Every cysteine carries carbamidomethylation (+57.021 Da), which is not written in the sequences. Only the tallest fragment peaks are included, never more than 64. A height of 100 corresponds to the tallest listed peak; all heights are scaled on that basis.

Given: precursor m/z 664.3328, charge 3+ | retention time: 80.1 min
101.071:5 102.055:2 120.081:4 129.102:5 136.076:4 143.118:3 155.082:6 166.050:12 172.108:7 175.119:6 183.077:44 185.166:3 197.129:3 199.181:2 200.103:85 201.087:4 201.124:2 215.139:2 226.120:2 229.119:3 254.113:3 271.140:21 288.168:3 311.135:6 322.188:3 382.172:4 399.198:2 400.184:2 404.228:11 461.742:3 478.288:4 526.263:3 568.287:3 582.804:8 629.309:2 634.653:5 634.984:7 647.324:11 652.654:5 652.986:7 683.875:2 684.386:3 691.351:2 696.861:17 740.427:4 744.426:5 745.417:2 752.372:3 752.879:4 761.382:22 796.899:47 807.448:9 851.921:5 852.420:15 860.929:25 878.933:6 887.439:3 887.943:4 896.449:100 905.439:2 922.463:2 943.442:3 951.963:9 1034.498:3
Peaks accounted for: 175.119: y1 +R, 322.188: y2 +F, 478.288: y3 +R, 807.448: y6 +VTE, 404.228: y6++, 461.742: y7++ +D, 526.263: y8++ +E, 582.804: y9++ +I, 647.324: y10++ +E, 696.861: y11++ +V, 761.382: y12++ +E, 796.899: y13++ +A, 860.929: y14++ +Q, 896.449: y15++ +A, 200.103: b2 +AQ, 271.140: b3 +A, 399.198: b4 +Q, 691.351: y5-NH3, 1034.498: y8-NH3, 752.372: y12-H2O++, 851.921: y14-H2O++, 852.420: y14-NH3++, 887.439: y15-H2O++, 887.943: y15-NH3++, 951.963: y16-NH3++, 183.077: b2-NH3, 254.113: b3-NH3, 382.172: b4-NH3, 172.108: a2, 201.087: int. AE, 201.124: int. VT, 229.119: int. EV, 400.184: int. AQAE, 101.071: immonium Q, 102.055: immonium E, 120.081: immonium F, 752.879: y12-H2O++ isotope
Putative peptide: AQAQAEVEIEDVTERFR
Assignment confidence: 99%
Molecular formula: C84H135N25O31; Calculated monoisotopic mass: 1989.9756 Da; Precursor error: +0.5 ppm; Matched intensity: 82%; Bonds covered: 13 of 16; Taxon: Marchantia polymorpha; Precursor neutral mass: 1989.977 Da; Termini: one end was not made by the enzyme; Residues the ladder does not order: A1-Q2, V12-E14

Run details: Material from Marchantia polymorpha was analysed. The digest was prepared with trypsin. Peptides were fragmented with HCD and the spectra were recorded on Q Exactive.